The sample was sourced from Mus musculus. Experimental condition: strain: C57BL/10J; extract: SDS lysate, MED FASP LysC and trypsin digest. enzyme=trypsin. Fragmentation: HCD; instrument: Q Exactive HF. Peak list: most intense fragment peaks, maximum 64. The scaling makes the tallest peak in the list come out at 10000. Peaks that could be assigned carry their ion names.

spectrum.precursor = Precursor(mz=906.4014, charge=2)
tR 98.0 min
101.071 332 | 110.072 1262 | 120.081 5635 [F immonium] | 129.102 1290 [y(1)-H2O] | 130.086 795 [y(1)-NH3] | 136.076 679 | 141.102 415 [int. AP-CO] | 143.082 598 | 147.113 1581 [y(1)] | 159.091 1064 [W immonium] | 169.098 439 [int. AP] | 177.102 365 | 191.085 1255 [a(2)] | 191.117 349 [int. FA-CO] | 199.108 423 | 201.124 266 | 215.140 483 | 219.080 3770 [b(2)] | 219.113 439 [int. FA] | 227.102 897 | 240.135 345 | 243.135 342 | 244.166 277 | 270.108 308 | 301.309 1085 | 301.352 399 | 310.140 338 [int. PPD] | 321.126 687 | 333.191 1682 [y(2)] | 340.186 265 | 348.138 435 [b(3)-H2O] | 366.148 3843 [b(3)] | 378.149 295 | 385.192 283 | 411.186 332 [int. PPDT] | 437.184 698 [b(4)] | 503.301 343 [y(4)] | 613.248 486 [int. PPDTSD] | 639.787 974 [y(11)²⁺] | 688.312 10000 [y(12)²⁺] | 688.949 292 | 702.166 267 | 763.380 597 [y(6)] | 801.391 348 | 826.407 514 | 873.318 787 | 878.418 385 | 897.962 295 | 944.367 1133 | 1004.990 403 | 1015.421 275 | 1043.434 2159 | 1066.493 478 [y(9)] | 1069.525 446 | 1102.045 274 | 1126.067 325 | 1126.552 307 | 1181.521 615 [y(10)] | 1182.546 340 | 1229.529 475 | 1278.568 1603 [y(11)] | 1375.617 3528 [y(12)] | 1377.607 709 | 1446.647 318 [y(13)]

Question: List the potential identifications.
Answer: SMFAPPDTSDMEAVWK
Confidence in the match: secure, 99%
Alternatives: none found

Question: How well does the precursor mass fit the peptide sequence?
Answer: Calc. m/z 906.4026, error -1.3 ppm.

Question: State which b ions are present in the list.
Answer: b2, b3 and b4.

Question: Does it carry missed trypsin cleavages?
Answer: Missed sites: 0.